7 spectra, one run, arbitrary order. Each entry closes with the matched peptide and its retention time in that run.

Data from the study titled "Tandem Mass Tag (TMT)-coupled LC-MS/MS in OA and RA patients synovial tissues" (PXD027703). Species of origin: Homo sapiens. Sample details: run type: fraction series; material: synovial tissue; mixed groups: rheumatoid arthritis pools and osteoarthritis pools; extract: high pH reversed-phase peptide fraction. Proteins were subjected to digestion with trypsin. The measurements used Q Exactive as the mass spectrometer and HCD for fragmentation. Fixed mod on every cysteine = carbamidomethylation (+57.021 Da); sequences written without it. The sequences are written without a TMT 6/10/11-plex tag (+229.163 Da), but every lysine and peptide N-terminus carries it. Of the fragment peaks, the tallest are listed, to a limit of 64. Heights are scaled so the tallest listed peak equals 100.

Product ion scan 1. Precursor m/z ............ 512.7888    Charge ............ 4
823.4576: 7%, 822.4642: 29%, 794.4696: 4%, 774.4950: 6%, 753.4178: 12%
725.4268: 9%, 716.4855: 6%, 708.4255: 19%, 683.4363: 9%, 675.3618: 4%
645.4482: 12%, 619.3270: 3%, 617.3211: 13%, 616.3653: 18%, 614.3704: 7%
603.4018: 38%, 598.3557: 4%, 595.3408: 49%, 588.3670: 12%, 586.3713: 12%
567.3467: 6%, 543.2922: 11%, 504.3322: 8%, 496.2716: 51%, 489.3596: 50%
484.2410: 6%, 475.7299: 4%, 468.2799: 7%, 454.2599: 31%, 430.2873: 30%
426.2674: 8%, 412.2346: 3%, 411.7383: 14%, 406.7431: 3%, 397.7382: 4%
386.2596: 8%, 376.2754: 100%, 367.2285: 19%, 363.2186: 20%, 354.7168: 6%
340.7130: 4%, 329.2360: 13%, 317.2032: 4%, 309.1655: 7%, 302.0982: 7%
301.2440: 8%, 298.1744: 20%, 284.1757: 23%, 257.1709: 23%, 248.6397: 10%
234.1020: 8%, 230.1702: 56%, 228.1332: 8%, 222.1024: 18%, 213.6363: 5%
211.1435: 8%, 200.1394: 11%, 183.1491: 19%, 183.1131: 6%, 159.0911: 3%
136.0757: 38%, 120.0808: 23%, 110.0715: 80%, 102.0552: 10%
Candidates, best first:
1) VTWHPLSADEGLHK (0.99)
Identified fragments: immonium E at 102.06 | immonium H at 110.07 | immonium W at 159.09 | cleaved tag at 230.17 | y(2) 2+ at 257.17 | internal PLS at 298.17 | a(1) at 301.24 | internal DEG at 302.10 | b(1) at 329.24 | y(1) at 376.28 | y(5)-H2O 2+ at 397.74 | y(5) 2+ at 406.74 | b(2) at 430.29 | internal PLSAD at 484.24 | y(8) 2+ at 543.29 | a(3) at 588.37 | b(3)-H2O at 598.36 | b(3) at 616.37 | y(4) at 683.44 | a(4) at 725.43 | b(4) at 753.42 | y(5)-H2O at 794.47
Likely interfering peptide: HEVININLK/3 at m/z 513.32, with y(2) at 489.36 | b(2) at 496.27 | b(3) at 595.34 | y(3) at 603.40 | b(4) at 708.43 | y(4) at 716.49 | b(5) at 822.46
Retention time: 32.3 min

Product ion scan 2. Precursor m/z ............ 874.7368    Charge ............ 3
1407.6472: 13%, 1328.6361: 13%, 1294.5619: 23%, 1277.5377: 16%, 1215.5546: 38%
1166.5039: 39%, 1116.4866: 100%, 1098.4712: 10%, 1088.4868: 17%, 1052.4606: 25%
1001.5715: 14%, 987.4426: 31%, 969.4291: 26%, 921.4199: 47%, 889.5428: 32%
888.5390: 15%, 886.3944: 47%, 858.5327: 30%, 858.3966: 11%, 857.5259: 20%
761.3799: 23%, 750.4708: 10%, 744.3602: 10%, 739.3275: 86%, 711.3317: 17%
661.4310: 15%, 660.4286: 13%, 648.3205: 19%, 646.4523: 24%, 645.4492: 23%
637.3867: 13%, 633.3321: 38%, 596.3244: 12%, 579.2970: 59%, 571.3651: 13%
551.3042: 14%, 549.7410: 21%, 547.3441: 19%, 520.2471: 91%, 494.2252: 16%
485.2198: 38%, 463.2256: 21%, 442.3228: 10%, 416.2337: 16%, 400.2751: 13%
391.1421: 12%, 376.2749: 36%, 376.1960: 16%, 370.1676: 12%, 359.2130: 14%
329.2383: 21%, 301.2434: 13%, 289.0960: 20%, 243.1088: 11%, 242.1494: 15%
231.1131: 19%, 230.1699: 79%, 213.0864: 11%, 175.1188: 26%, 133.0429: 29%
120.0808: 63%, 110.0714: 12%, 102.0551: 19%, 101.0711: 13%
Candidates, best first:
1) EGYCFTEVLQNMCQIGSSNR (0.99)
Identified fragments: immonium Q at 101.07 | immonium E at 102.06 | immonium F at 120.08 | immonium C(cam) at 133.04 | y(1) at 175.12 | cleaved tag at 230.17 | internal LQ at 242.15 | internal QN at 243.11 | internal CQ at 289.10 | b(1) at 359.21 | y(3) at 376.20 | b(2) at 416.23 | y(4) at 463.23 | y(5) at 520.25 | a(3) at 551.30 | b(3) at 579.30 | y(6) at 633.33 | a(4) at 711.33 | b(4) at 739.33 | y(7)-NH3 at 744.36 | a(5) at 858.40 | b(5) at 886.39 | y(8) at 921.42 | b(6)-H2O at 969.43 | b(6) at 987.44 | y(9) at 1052.46 | a(7) at 1088.49 | b(7)-H2O at 1098.47 | b(7) at 1116.49 | y(10) at 1166.50 | b(8) at 1215.55 | y(11)-NH3 at 1277.54 | y(11) at 1294.56 | b(9) at 1328.64 | y(12) at 1407.65
Retention time: 50.4 min

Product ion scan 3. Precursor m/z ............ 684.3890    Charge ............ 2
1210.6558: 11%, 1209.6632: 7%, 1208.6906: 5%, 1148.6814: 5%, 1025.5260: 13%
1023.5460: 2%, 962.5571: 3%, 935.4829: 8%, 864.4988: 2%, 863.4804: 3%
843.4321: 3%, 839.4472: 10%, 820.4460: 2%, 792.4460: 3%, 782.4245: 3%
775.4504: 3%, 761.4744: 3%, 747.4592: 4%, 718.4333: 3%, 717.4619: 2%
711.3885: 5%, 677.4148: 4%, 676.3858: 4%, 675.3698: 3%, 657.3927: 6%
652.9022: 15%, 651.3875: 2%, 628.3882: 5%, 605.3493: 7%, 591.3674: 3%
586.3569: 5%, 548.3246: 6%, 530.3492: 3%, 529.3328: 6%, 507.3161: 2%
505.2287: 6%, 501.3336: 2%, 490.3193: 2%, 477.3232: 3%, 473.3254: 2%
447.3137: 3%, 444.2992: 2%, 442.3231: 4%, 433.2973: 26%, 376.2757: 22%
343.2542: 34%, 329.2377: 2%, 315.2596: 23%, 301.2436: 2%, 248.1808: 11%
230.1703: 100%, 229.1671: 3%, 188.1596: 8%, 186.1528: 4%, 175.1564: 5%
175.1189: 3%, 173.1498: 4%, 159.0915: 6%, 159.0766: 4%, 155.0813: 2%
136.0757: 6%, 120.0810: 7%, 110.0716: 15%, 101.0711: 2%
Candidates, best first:
1) IWGAYDGK (0.99)
Identified fragments: immonium Y at 136.08 | immonium W at 159.09 | cleaved tag at 230.17 | a(1) at 315.26 | b(1) at 343.25 | y(1) at 376.28 | y(2) at 433.30 | a(2) at 501.33 | b(2) at 529.33 | y(3) at 548.32 | b(3) at 586.36 | b(4) at 657.39 | y(4) at 711.39 | y(5) at 782.42 | y(6) at 839.45 | b(6) at 935.48 | y(7) at 1025.53
Likely interfering peptide: LFDAVNTK/2 at m/z 683.41, with y(2) at 477.32 | b(2) at 490.32 | y(3) at 591.37 | b(3) at 605.35 | b(4) at 676.39 | y(5) at 761.47 | b(5) at 775.45
Retention time: 35.5 min

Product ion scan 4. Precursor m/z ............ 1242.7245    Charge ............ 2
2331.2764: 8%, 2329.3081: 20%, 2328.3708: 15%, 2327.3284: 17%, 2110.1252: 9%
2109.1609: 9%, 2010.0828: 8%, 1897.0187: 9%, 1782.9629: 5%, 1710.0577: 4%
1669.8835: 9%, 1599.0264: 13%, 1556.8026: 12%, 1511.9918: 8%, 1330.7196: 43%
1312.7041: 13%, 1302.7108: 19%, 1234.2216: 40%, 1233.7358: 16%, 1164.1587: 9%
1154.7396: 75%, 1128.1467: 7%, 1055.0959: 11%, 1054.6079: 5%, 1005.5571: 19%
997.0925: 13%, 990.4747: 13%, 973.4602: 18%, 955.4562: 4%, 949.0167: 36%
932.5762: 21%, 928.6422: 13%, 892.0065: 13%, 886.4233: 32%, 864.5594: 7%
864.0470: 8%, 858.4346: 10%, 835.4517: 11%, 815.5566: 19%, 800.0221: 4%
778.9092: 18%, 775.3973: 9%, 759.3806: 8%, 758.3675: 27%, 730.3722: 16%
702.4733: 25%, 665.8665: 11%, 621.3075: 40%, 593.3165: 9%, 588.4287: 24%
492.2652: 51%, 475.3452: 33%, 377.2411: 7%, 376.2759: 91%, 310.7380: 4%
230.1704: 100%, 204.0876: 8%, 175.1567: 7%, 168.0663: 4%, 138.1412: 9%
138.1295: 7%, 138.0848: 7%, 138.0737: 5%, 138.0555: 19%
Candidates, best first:
1) FDEHQSKPEILNLVK (0.99)
Identified fragments: cleaved tag at 230.17 | y(1) at 376.28 | b(1) at 377.24 | y(2) at 475.35 | b(2) at 492.27 | y(3) at 588.43 | a(3) at 593.32 | b(3) at 621.31 | b(7) 2+ at 665.87 | y(4) at 702.47 | a(4) at 730.37 | b(4) at 758.37 | b(9) 2+ at 778.91 | y(10) 2+ at 800.02 | y(5) at 815.56 | b(10) 2+ at 835.45 | a(5) at 858.43 | y(11) 2+ at 864.05 | b(5) at 886.42 | b(11) 2+ at 892.01 | y(6) at 928.64 | y(12) 2+ at 932.58 | b(12) 2+ at 949.02 | b(6)-H2O at 955.46 | b(6) at 973.46 | y(13) 2+ at 997.09 | b(13) 2+ at 1005.56 | y(14) 2+ at 1054.61 | b(14) 2+ at 1055.10 | y(8) at 1154.74 | prec-H2O 2+ at 1233.74 | prec-NH3 2+ at 1234.22 | b(7)-H2O at 1312.70 | b(7) at 1330.72 | y(9) at 1511.99 | b(9) at 1556.80 | y(10) at 1599.03 | b(10) at 1669.88 | y(11)-NH3 at 1710.06 | b(11) at 1782.96 | b(12) at 1897.02 | b(13) at 2010.08 | b(14) at 2109.16
Retention time: 42.6 min

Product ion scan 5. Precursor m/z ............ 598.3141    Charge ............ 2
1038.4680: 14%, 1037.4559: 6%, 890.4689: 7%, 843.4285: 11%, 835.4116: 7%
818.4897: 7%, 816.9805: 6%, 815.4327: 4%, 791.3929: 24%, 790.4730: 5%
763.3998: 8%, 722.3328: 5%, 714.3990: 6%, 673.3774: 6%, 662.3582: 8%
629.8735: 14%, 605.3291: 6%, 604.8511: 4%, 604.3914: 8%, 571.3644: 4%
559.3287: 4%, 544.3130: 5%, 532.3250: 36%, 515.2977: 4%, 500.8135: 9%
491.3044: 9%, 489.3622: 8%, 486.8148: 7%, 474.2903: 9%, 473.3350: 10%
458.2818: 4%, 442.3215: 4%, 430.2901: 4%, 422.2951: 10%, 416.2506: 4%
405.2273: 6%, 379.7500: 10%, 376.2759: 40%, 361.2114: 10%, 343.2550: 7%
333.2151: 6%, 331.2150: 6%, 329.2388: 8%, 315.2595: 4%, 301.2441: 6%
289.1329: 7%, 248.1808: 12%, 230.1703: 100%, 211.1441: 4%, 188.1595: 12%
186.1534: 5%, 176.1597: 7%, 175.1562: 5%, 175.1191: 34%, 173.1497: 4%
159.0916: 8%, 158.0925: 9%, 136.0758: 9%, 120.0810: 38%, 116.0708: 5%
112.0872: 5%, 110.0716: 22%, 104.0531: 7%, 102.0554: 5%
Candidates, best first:
1) MLMGEVMR (0.99)
Identified fragments: immonium E at 102.06 | immonium M at 104.05 | immonium R-NH3 at 112.09 | y(1)-NH3 at 158.09 | y(1) at 175.12 | cleaved tag at 230.17 | y(2)-NH3 at 289.13 | a(1) at 333.22 | b(1) at 361.21 | y(3) at 405.23 | b(2) at 474.29 | b(3) at 605.33 | b(4) at 662.36 | y(6) at 722.33 | a(5) at 763.40 | b(5) at 791.39 | y(7) at 835.41 | b(6) at 890.47
Retention time: 36.3 min

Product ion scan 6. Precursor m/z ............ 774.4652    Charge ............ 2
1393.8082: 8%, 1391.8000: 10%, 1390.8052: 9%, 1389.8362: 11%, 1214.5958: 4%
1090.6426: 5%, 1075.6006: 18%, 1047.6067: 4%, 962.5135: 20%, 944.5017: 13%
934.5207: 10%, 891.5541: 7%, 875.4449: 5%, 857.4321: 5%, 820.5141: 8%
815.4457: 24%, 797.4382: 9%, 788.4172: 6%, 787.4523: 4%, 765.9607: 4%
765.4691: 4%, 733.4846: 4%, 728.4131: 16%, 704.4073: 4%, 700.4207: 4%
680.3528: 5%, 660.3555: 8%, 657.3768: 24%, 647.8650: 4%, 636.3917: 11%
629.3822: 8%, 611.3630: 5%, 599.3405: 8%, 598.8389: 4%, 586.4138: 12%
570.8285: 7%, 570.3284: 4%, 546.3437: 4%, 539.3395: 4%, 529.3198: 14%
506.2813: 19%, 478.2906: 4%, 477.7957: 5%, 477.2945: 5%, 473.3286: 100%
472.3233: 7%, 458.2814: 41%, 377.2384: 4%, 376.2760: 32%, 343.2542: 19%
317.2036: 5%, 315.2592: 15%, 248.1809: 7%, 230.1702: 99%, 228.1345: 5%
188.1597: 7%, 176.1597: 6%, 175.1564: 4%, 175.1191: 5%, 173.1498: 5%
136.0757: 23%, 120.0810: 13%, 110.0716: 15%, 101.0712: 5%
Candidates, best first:
1) LDAQASFLPK (0.99)
Identified fragments: immonium Q at 101.07 | immonium F at 120.08 | cleaved tag at 230.17 | a(1) at 315.26 | b(1) at 343.25 | y(1) at 376.28 | b(2) at 458.28 | y(2) at 473.33 | b(3) at 529.32 | y(3) at 586.41 | a(4) at 629.38 | b(4) at 657.38 | a(5) at 700.42 | b(5) at 728.41 | y(4) at 733.48 | a(6) at 787.45 | b(6)-H2O at 797.44 | b(6) at 815.45 | y(5) at 820.51 | y(6) at 891.55 | a(7) at 934.52 | b(7)-H2O at 944.50 | b(7) at 962.51 | a(8) at 1047.61 | b(8) at 1075.60 | y(8) at 1090.64
Retention time: 37.9 min

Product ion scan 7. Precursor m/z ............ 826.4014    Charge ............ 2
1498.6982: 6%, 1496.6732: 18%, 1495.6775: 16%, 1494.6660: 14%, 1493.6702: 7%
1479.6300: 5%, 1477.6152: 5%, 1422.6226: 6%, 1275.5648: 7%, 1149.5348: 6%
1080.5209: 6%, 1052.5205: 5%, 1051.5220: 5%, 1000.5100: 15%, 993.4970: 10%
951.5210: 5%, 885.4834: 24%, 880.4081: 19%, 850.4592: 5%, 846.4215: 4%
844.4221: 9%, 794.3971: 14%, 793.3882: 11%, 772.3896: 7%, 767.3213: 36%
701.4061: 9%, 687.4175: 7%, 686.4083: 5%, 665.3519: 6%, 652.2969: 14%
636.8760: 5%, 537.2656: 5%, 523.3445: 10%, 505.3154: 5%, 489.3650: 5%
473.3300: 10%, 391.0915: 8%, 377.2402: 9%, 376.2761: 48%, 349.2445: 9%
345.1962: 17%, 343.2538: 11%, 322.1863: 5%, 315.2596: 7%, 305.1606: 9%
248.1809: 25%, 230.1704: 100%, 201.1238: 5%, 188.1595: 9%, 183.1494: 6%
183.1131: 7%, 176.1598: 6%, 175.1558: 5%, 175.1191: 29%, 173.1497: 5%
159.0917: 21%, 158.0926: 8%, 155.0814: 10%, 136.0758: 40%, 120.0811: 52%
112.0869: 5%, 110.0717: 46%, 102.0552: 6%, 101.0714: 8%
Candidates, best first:
1) FCDDILSSYFR (0.99)
Identified fragments: immonium R-NH3 at 112.09 | immonium F at 120.08 | immonium Y at 136.08 | y(1)-NH3 at 158.09 | y(1) at 175.12 | cleaved tag at 230.17 | y(2)-NH3 at 305.16 | y(2) at 322.19 | a(1) at 349.24 | b(1) at 377.24 | internal CDD at 391.09 | b(2) at 537.27 | b(3) at 652.30 | b(4) at 767.32 | y(6) at 772.39 | b(5) at 880.41 | y(7) at 885.48 | b(6) at 993.50 | y(8) at 1000.51 | b(7) at 1080.52 | b(8)-H2O at 1149.53 | y(10) at 1275.56
Retention time: 51.7 min